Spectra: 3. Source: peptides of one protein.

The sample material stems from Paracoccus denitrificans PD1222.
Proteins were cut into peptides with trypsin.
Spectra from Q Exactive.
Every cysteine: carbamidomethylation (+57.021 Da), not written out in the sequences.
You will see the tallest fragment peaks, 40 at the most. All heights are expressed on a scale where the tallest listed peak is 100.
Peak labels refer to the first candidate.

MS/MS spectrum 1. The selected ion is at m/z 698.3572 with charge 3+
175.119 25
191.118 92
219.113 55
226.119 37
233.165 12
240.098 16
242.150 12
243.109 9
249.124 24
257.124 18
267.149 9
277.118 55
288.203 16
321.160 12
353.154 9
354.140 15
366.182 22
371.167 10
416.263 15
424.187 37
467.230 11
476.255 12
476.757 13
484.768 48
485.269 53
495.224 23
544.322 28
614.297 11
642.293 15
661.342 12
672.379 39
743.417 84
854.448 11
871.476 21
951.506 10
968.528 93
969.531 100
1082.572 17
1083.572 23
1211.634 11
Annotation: y1 175.119, y2 288.203, y3 416.263, y4 544.322, y5 672.379, y6 743.417, y7 871.476, y8 968.528, y8^2+ 484.768, y9 1082.572, b2 219.113, b3 366.182, b4 495.224, b5 642.293, y7-NH3 854.448, y8-NH3 951.506, y8-NH3^2+ 476.255, a2 191.118, a4 467.230, a5 614.297, int PQ 226.119, int IQ 242.150, int QN 243.109, int FE-CO 249.124, int QQ 257.124, int FE 277.118, int QQN 371.167, int FFE 424.187, y8-NH3^2+ isotope 476.757, y8^2+ isotope 485.269, y8 isotope 969.531, y9 isotope 1083.572
Suggested sequence: AFFEFIQQNPQAQQQLR - confident, 99%

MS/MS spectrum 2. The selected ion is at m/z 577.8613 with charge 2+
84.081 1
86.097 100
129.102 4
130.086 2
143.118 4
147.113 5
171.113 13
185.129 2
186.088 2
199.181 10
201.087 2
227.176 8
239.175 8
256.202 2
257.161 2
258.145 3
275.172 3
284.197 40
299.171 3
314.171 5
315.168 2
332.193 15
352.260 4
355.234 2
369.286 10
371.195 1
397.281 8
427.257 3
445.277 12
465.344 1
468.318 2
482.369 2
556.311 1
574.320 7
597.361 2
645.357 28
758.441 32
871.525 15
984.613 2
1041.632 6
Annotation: y1 147.113, y2 275.172, y3 332.193, y4 445.277, y5 574.320, y6 645.357, y7 758.441, y8 871.525, y9 984.613, y10 1041.632, b2 171.113, b3 284.197, b4 397.281, y1-H2O 129.102, y1-NH3 130.086, y2-H2O 257.161, y2-NH3 258.145, y3-NH3 315.168, y5-H2O 556.311, y8-H2O^2+ 427.257, a2 143.118, a3 256.202, a4 369.286, int LA 185.129, int GQ 186.088, int LL-CO 199.181, int AE 201.087, int LL 227.176, int IGQ 299.171, int LAE 314.171, int AEIG 371.195, Imm-K-NH3 84.081, Imm-L/I 86.097
Suggested sequence: LGLLLAEIGQK - confident, 99%

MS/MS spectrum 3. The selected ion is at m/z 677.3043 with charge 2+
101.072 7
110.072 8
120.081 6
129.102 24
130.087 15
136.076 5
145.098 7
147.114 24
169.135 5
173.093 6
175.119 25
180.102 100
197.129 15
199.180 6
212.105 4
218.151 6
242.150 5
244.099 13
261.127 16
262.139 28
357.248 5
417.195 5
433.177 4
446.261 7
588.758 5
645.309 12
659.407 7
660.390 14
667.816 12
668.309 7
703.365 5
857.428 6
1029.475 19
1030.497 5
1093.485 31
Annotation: y1 147.114, y2 262.139, y4 446.261, y6 703.365, y10 1093.485, b2 261.127, b4 433.177, y1-H2O 129.102, y1-NH3 130.087, y7-NH3^2+ 417.195, b2-CH4SO 197.129, precursor-CH4SO^2+ 645.309, precursor-H2O^2+ 668.309, Imm-Q 101.072
Suggested sequence: IM[+15.9949]GDAM[+15.9949]QEAIDK - confident, 99%

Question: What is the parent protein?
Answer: Trigger factor (tig, A1B0F4).

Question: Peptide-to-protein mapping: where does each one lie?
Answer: IMGDAMQEAIDK (62-73), LGLLLAEIGQK (353-363), AFFEFIQQNPQAQQQLR (390-406).

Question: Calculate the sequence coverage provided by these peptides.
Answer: 40/444 residues (9%).